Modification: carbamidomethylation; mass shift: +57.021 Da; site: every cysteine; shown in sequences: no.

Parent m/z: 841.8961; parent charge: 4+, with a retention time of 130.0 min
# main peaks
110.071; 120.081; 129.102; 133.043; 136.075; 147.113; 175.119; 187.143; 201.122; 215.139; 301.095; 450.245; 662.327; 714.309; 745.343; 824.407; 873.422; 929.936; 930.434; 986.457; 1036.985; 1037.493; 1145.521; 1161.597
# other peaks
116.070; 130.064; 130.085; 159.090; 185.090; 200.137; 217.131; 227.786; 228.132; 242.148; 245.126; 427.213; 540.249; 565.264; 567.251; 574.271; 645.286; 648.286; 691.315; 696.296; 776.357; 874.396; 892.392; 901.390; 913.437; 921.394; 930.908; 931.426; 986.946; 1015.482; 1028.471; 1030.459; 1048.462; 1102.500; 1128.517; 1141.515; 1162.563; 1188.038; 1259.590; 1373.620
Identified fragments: 110.071 (H immonium) | 120.081 (F immonium) | 133.043 (C(cam) immonium) | 175.119 (y1) | 185.090 (internal PS) | 187.143 (internal TI-CO) | 201.122 (internal SL) | 215.139 (internal TI) | 301.095 (b3-H2O) | 427.213 (internal PSLE) | 450.245 (y3) | 565.264 (y4) | 645.286 (y5-NH3) | 662.327 (y5) | 776.357 (y6) | 873.422 (y7) | 892.392 (b8) | 901.390 (y16 2+) | 921.394 (y17-NH3 2+) | 929.936 (y17 2+) | 930.434 (y8) | 986.457 (y18 2+) | 1028.471 (y19-NH3 2+) | 1030.459 (b10-H2O) | 1036.985 (y19 2+) | 1037.493 (y19 2+ M+1) | 1048.462 (b10) | 1102.500 (y20 2+) | 1128.517 (y10-NH3) | 1145.521 (y10) | 1373.620 (y12)
Top hit: ASCPSLEFVGLMTIGSFGHDLSQGPNPDFQR (secure)
Modifications: only the fixed ones; Theoretical neutral mass: 3363.5652 Da; Backbone bonds with an ion: 16 of 30; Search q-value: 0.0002; Protein: Pyridoxal phosphate homeostasis protein (Plpbp, Q9Z2Y8); Location: 170-200; Taxon: Mus musculus; Residues the ladder does not order: A1-F8, V9-G10, S16-H19, D20-L21, S22-Q23, F29-Q30

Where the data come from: The analysed material came from Mus musculus. Digestion was done with trypsin. Peptides were fragmented with HCD and the spectra were recorded on Orbitrap Exploris 480.